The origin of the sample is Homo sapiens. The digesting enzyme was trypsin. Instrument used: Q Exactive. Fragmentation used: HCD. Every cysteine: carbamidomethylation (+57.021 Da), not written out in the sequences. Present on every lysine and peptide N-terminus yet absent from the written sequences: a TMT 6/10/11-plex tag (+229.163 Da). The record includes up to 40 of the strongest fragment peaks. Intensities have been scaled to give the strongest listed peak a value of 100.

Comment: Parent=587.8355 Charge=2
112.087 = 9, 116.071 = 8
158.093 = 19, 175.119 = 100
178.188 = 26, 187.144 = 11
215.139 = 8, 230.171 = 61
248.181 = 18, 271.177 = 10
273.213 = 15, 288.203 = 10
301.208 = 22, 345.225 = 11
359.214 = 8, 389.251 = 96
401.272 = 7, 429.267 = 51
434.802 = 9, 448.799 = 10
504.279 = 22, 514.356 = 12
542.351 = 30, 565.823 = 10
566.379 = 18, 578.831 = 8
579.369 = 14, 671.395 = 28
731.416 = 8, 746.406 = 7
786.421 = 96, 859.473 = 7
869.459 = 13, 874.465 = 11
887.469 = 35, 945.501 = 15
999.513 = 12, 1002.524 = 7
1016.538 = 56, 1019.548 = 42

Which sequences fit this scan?
1) AQIEDTLR, 99%

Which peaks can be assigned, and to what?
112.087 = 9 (imm(R-NH3)), 116.071 = 8 (unknown)
158.093 = 19 (y1-NH3), 175.119 = 100 (y1)
178.188 = 26 (unknown), 187.144 = 11 (internal TL-CO)
215.139 = 8 (internal TL), 230.171 = 61 (cleaved tag)
248.181 = 18 (unknown), 271.177 = 10 (y2-NH3)
273.213 = 15 (a1), 288.203 = 10 (y2)
301.208 = 22 (b1), 345.225 = 11 (unknown)
359.214 = 8 (unknown), 389.251 = 96 (y3)
401.272 = 7 (a2), 429.267 = 51 (b2)
434.802 = 9 (unknown), 448.799 = 10 (unknown)
504.279 = 22 (y4), 514.356 = 12 (a3)
542.351 = 30 (b3), 565.823 = 10 (unknown)
566.379 = 18 (unknown), 578.831 = 8 (prec-H2O++)
579.369 = 14 (unknown), 671.395 = 28 (b4)
731.416 = 8 (unknown), 746.406 = 7 (y6)
786.421 = 96 (b5), 859.473 = 7 (a6)
869.459 = 13 (b6-H2O), 874.465 = 11 (y7)
887.469 = 35 (b6), 945.501 = 15 (unknown)
999.513 = 12 (unknown), 1002.524 = 7 (unknown)
1016.538 = 56 (unknown), 1019.548 = 42 (unknown)

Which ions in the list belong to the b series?
b1, b2, b3, b4, b5 and b6.